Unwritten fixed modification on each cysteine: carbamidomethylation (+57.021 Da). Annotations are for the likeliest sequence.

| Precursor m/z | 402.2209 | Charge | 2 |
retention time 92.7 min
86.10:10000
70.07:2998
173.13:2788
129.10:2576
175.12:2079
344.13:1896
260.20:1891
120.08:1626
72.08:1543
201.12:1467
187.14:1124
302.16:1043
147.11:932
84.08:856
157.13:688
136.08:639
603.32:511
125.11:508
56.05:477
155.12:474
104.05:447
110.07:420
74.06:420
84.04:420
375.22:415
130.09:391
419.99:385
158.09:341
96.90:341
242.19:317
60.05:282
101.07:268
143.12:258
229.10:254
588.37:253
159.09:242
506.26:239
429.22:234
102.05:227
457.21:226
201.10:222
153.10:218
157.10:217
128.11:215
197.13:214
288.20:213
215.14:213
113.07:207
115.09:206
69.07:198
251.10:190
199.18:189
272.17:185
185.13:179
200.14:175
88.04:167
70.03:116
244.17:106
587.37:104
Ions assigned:
y1: 147.11
y2: 260.20
y3: 375.22
y4: 506.26
y5: 603.32
y5++: 302.16
b2: 201.12
b4: 429.22
y1-H2O: 129.10
y1-NH3: 130.09
y2-H2O: 242.19
a2: 173.13
internal-PM-CO: 201.10
internal-PM: 229.10
internal-PMD: 344.13
internal-PMDL: 457.21
imm S: 60.05
imm P: 70.07
imm K-NH3: 84.08
imm L/I: 86.10
imm D: 88.04
imm M: 104.05
Candidate sequences:
- LSPMDLK	99%
Modifications: none
Chemical formula: C35H62N8O11S
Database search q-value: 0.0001
Stretches of unproven order: L1-S2

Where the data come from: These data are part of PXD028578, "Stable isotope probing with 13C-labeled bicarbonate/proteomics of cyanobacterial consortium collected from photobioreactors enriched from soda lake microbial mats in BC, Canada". Sample conditions: organism: cyanobacterial consortium (Candidatus Phormidium alkaliphilum with heterotrophic bacteria); material: cell pellet; treatment: 13C-bicarbonate (2% 13C); setting: stirred photobioreactor, 16:8 h light:dark. Protein digestion was performed with trypsin. For these measurements the instrument was Q Exactive and fragmentation was done by HCD.